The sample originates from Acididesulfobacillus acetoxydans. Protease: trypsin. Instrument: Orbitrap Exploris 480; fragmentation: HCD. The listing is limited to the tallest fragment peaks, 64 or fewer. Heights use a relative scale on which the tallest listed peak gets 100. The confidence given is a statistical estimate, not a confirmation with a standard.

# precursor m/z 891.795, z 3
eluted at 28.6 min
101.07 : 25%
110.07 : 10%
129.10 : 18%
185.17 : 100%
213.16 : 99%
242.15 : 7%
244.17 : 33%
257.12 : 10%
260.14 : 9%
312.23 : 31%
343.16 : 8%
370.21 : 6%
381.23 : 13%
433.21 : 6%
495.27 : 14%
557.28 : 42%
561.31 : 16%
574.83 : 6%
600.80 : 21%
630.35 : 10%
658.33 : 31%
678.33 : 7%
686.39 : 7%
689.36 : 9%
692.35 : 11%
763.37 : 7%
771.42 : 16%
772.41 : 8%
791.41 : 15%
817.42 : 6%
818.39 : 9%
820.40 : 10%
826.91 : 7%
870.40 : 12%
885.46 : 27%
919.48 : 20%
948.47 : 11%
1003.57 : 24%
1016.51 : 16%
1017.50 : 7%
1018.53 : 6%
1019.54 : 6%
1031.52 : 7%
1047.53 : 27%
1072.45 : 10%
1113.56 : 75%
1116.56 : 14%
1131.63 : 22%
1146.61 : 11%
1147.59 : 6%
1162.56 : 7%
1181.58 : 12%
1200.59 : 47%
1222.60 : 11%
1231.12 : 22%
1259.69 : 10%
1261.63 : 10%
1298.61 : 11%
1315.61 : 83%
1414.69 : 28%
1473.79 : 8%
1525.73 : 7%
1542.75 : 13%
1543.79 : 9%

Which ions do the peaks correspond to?
a2 (185.17), b2 (213.16), y11 (1315.61), y9 (1113.56), y10 (1200.59), y9^2+ (557.28), y2 (244.17), y5 (658.33), b3 (312.23), y12 (1414.69), y7 (885.46), imm Q (101.07), b9 (1003.57), y21^2+ (1231.12), b10 (1131.63), y10^2+ (600.80), y1-H2O (129.10), y8 (1016.51), y6 (771.42), y4 (495.27), y3 (381.23), y13 (1542.75), y20^2+ (1181.58), y21-NH3^2+ (1222.60), imm H (110.07), internal QQ (257.12), b11^2+ (630.35), b11 (1259.69), b14-NH3 (1543.79), internal MK (260.14), b13 (1473.79), y13-NH3^2+ (763.37), y13-NH3 (1525.73), y14-H2O^2+ (826.91), internal IQ (242.15), b6 (686.39), internal IQQ (370.21), internal DGFI (433.21)

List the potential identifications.
1. IVVMKDGFIQQVDSPMNLYNHPK (firm, 99%)

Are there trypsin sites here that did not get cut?
Missed after K5; count 1.

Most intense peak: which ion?
The identity of the m/z 185.17 peak is a2: the first 2 residues (IV), charge 1+, minus CO.